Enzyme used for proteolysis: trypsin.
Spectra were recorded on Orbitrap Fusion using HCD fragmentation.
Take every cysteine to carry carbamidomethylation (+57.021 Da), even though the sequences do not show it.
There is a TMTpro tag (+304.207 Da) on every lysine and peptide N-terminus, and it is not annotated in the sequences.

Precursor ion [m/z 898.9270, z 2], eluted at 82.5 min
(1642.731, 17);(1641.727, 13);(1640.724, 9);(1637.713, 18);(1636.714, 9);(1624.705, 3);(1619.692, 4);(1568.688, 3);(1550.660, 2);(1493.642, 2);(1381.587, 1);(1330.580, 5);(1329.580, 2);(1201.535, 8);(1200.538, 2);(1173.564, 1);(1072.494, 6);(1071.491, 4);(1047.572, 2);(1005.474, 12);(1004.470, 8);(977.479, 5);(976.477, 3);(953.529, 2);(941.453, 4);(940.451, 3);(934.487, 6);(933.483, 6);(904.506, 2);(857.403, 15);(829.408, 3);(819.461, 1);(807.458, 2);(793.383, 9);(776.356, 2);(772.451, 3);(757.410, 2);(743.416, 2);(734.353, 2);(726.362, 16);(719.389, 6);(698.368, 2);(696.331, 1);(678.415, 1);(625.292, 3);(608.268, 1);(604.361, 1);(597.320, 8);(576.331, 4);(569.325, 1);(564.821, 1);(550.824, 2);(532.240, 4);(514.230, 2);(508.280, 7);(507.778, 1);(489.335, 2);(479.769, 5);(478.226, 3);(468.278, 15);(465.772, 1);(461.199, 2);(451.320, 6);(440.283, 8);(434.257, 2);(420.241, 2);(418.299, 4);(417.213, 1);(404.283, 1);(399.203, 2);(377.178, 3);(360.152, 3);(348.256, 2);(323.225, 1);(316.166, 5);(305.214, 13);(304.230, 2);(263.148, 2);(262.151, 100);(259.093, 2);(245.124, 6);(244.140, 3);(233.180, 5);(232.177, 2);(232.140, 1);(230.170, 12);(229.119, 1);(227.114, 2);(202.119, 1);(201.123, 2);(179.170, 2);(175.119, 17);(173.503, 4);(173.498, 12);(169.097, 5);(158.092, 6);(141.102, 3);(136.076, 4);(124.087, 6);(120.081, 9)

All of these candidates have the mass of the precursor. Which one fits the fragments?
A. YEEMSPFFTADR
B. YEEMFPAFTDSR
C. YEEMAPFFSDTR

Best fit: B

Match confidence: very high
Marked peaks: imm(F) at 120.081; imm(Y) at 136.076; internal PA-CO at 141.102; y1-NH3 at 158.092; internal PA at 169.097; y1 at 175.119; y2-H2O at 244.140; y2-NH3 at 245.124; internal EE at 259.093; y2 at 262.151; whole tag at 305.214; internal FPA at 316.166; y3-NH3 at 360.152; y3 at 377.178; internal PAFT at 417.213; a1 at 440.283; y4-NH3 at 461.199; b1 at 468.278; y4 at 478.226; internal PAFTD at 532.240; a2 at 569.325; b2 at 597.320; y5-NH3 at 608.268; y5 at 625.292; y6 at 696.331; a3 at 698.368; b3 at 726.362; y7-NH3 at 776.356; y7 at 793.383; a4 at 829.408; b4 at 857.403; y8 at 940.451; a5 at 976.477; b5 at 1004.470; y9 at 1071.491; y10 at 1200.538; y11 at 1329.580